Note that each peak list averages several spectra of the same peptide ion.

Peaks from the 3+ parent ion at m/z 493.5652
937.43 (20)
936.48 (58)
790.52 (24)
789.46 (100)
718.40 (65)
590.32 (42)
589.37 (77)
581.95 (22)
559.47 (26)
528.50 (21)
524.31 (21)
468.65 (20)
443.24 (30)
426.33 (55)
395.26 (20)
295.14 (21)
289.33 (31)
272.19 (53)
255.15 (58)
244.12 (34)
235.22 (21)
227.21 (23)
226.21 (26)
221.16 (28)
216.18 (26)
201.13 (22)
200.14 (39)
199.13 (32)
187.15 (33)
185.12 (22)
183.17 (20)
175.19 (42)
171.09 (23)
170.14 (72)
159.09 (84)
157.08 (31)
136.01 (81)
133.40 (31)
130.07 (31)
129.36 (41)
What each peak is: 789.46 y6, 159.09 imm W, 136.01 imm Y, 589.37 y4, 718.40 y5, 936.48 y7, 426.33 y3, 175.19 y1, 289.33 y2, 157.08 y1-H2O, 790.52 y6 iso1, 295.14 y4++, 524.31 y8-H2O++, 395.26 y6++, 468.65 y7++, 937.43 y7 iso1
Candidate sequences:
- WLNEFAEYHNR (confidence 0.99)
Chemical formula: C68H91N19O19
Order not fixed by the main ion series: W1-E4

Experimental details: Sample: Zea mays. Fragmentation was done with HCD. Fragment tolerance: 0.5 m/z.